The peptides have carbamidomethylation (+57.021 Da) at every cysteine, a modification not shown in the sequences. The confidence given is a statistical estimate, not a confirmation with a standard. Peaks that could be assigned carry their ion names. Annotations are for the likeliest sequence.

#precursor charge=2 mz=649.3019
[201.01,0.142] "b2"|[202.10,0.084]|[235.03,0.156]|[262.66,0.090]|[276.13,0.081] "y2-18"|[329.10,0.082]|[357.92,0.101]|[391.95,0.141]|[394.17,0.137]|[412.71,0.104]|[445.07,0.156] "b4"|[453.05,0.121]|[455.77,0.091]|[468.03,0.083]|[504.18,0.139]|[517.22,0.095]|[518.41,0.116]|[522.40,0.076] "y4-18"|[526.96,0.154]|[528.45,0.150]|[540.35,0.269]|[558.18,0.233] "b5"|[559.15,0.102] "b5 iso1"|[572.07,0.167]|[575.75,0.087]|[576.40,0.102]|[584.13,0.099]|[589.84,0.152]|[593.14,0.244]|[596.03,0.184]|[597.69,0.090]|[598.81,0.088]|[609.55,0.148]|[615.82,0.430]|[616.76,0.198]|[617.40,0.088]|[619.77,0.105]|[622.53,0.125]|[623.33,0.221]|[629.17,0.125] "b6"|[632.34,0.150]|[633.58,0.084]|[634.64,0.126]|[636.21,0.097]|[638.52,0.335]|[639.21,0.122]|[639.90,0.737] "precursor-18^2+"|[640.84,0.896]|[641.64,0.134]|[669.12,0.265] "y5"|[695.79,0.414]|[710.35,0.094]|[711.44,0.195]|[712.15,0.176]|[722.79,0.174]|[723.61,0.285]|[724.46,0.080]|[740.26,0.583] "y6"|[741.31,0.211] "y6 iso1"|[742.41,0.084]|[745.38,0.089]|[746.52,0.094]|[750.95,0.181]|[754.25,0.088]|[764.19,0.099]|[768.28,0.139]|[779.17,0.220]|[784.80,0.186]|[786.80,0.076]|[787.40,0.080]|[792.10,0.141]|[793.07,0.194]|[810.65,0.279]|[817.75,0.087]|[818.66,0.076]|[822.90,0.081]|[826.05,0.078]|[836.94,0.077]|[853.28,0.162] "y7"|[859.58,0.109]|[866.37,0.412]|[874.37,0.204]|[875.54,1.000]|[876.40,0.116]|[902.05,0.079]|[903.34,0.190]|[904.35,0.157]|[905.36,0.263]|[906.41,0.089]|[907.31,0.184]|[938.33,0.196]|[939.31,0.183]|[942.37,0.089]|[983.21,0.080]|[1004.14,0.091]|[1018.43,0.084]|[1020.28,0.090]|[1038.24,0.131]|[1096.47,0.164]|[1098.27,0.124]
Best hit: LSDELAEDMFK
Confidence: very strong, 98%
PTMs: none; Monoisotopic mass: 1296.5908 Da; Mass error: -1.2 ppm; Matched intensity: 17%; Cleavages seen: 4 of 10

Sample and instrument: Digest: trypsin. Fragmented by CID. Fragments were measured at unit resolution, so match them within 0.5 m/z.